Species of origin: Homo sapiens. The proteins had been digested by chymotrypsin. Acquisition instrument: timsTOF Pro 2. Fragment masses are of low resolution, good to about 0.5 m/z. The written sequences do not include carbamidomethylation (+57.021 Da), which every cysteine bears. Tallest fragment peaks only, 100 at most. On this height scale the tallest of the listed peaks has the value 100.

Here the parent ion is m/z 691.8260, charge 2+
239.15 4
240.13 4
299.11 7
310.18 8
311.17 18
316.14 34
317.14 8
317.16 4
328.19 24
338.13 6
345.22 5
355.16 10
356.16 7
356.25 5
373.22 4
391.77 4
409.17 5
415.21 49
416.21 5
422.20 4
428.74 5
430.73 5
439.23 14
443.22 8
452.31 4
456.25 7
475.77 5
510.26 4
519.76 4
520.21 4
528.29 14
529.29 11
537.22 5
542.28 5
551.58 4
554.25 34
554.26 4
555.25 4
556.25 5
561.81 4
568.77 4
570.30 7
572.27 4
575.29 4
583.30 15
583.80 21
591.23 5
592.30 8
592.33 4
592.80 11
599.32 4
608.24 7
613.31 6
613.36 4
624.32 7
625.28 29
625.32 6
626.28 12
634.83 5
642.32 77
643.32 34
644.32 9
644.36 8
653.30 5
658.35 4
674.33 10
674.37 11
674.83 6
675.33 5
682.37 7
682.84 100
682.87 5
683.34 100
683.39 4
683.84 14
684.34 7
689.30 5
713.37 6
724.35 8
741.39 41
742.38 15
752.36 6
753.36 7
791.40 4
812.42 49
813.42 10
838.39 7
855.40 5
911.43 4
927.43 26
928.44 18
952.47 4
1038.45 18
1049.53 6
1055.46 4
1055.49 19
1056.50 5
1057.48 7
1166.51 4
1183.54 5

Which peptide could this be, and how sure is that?
QAQQDAVNIVCH - 0.99

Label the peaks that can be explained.
ion	m/z
y(2)	316.14
y(3)	415.21
y(4)	528.29
y(6)	741.39
y(7)	812.42
y(8)	927.43
y(9)	1055.49
y(10)	1183.54
y(10)++	592.30
b(3)	328.19
b(4)	456.25
b(8)	855.40
y(4)-H2O	510.26
y(9)-NH3	1038.45
y(10)-NH3	1166.51
y(10)-H2O++	583.30
b(3)-H2O	310.18
b(3)-NH3	311.17
b(4)-NH3	439.23
b(5)-NH3	554.25
b(8)-NH3	838.39
b(10)-H2O	1049.53
a(7)	713.37
b(6)-NH3 or y(5)-NH3	625.28
y(5) or b(6)	642.32
parent-H2O++	682.84
y(3) isotope	416.21
y(6) isotope	742.38
y(7) isotope	813.42
y(8) isotope	928.44
y(9) isotope	1056.50

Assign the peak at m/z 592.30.
The m/z 592.30 peak is y(10)++, meaning the last 10 residues (QQDAVNIVCH), charge 2+.